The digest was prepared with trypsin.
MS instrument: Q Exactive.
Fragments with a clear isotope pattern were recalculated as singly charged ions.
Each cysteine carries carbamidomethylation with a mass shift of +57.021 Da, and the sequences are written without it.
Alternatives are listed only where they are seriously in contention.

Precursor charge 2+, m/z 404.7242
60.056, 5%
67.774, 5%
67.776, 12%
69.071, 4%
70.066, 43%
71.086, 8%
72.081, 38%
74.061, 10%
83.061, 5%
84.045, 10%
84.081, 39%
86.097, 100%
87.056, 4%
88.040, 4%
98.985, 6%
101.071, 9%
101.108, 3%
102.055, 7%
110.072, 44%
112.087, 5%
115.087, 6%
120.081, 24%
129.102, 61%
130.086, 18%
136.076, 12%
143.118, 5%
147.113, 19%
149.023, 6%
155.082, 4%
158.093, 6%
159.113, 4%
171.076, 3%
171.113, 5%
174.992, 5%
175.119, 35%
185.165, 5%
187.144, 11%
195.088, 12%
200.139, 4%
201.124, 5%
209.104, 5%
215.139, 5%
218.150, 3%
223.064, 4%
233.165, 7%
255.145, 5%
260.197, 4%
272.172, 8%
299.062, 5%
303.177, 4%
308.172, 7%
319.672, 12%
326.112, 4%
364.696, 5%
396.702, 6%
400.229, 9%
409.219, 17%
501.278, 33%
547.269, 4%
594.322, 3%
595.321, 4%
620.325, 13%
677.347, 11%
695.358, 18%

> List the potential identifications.
IGHTQPR
ID confidence: 99%
Lower-ranked matches: -

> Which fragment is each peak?
86.097 immonium L/I | 110.072 immonium H | 70.066 immonium P | 175.119 y(1) | 501.278 y(4) | 695.358 y(6) | 409.219 b(4) | 620.325 y(5)-H2O | 319.672 y(5)^2+ | 195.088 int. GH | 677.347 y(6)-H2O | 74.061 immonium T | 84.045 immonium Q-NH3 | 400.229 y(3) | 101.071 immonium Q | 272.172 y(2) | 308.172 b(3) | 158.093 y(1)-NH3 | 171.113 b(2) | 143.118 a(2) | 112.087 immonium R-NH3 | 255.145 y(2)-NH3